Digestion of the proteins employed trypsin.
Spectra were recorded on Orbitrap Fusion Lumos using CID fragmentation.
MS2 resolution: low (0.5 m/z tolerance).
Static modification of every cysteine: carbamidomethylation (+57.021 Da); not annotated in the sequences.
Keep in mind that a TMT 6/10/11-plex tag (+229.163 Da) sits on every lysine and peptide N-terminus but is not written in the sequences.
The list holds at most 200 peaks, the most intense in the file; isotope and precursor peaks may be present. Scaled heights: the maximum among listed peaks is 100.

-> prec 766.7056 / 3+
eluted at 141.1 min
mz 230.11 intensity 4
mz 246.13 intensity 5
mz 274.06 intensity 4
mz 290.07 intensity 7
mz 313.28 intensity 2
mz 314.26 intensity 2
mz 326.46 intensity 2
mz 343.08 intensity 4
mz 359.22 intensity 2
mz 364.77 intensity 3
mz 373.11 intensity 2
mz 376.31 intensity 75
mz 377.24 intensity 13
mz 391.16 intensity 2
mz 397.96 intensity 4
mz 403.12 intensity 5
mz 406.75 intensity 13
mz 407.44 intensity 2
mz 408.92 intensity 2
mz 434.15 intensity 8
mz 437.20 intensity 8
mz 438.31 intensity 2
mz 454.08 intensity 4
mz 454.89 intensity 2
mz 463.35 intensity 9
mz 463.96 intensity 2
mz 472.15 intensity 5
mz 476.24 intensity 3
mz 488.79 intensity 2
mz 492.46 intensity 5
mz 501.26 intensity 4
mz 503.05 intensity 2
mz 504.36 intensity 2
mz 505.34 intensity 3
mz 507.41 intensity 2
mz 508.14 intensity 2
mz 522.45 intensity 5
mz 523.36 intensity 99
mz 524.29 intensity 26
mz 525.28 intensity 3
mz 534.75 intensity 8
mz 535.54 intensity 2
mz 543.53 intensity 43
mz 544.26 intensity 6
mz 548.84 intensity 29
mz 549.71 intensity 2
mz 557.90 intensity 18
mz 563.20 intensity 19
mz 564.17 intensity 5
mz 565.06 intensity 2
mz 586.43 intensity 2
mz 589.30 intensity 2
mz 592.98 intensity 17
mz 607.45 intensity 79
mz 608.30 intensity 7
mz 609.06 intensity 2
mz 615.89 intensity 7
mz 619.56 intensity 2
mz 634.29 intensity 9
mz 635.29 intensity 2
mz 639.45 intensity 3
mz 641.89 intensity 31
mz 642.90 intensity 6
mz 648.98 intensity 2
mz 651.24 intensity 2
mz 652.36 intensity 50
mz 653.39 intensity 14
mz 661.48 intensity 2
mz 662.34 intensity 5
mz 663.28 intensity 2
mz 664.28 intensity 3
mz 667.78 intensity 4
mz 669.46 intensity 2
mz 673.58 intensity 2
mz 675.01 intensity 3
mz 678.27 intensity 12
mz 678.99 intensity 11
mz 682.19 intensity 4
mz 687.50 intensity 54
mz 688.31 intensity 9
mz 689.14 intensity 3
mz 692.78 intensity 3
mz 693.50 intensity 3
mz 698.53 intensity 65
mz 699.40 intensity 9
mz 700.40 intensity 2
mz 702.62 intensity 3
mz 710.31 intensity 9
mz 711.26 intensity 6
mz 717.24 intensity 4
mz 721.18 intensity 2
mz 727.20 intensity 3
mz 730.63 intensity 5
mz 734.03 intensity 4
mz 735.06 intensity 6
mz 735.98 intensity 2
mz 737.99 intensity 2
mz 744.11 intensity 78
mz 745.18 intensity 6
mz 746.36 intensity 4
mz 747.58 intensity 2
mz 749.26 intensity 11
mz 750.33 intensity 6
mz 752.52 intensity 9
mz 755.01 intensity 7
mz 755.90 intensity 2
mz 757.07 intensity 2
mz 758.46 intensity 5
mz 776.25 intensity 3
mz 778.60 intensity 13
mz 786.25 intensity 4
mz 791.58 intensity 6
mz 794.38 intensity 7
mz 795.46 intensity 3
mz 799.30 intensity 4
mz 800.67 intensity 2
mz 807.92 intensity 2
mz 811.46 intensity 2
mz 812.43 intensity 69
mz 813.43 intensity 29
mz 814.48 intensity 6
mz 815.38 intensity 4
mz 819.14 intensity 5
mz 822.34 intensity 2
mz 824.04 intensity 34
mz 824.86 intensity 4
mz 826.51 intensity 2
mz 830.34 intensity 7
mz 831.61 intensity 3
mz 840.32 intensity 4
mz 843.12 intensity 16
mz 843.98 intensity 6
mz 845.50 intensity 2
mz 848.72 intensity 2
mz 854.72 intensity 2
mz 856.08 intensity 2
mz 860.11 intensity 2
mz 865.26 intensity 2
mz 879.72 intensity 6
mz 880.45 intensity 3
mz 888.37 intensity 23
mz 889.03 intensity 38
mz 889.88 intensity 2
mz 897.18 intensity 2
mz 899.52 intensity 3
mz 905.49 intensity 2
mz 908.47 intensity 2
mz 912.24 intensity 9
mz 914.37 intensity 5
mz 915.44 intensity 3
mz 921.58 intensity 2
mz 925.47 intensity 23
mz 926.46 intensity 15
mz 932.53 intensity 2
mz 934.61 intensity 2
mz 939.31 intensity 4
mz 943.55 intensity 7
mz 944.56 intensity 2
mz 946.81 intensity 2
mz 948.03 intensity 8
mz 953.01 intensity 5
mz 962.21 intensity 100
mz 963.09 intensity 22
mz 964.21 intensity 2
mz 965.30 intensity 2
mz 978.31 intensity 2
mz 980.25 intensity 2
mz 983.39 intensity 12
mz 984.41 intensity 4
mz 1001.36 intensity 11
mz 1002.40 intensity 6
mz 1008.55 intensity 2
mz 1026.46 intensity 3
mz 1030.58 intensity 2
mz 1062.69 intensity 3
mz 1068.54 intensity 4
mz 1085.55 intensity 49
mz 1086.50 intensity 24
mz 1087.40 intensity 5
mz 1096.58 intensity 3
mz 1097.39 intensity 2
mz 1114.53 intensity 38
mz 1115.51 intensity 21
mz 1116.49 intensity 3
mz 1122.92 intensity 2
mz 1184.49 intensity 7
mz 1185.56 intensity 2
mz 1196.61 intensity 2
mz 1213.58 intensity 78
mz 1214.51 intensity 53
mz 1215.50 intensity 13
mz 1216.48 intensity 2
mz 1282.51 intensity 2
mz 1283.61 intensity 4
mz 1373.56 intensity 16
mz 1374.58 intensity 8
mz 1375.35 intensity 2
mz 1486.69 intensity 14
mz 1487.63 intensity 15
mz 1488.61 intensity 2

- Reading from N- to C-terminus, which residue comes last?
  That is lysine (K).

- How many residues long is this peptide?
  14 residues.

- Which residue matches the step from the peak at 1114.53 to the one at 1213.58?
  They sit 99.05 apart, and that matches valine (V) (residue mass 99.07).

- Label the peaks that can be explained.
  376.31: y1, 406.75: y4²⁺, 463.35: y5²⁺, 505.34: y2-H2O, 523.36: y2, 543.53: y6²⁺, 548.84: b7-H2O²⁺, 557.90: b7²⁺, 592.98: y7²⁺, 607.45: b8²⁺, 634.29: y3-H2O, 635.29: y3-H2O isotope, 652.36: y3, 653.39: y3 isotope, 678.27: b9-H2O²⁺, 687.50: b9²⁺, 744.11: b10²⁺, 794.38: y4-H2O, 799.30: b4, 812.43: y4, 813.43: y4 isotope, 824.04: b11²⁺, 888.37: b12²⁺ or y12²⁺, 914.37: b5, 915.44: b5 isotope, 925.47: y5, 926.46: y5 isotope, 962.21: b13²⁺, 983.39: b6-H2O, 984.41: b6-H2O isotope, 1001.36: b6, 1002.40: b6 isotope, 1068.54: y6-NH3, 1085.55: y6, 1086.50: y6 isotope, 1114.53: b7, 1115.51: b7 isotope, 1213.58: b8, 1214.51: b8 isotope, 1373.56: b9, 1374.58: b9 isotope, 1486.69: b10, 1487.63: b10 isotope

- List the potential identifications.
  FFDCDSLVCLCEFK
Confidence: high

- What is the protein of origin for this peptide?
  p21-activated protein kinase-interacting protein 1 (PAK1IP1, Q9NWT1), residues 229 to 242.

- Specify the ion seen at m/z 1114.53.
  m/z 1114.53 corresponds to b7, i.e. the first 7 residues (FFDCDSL), charge 1+.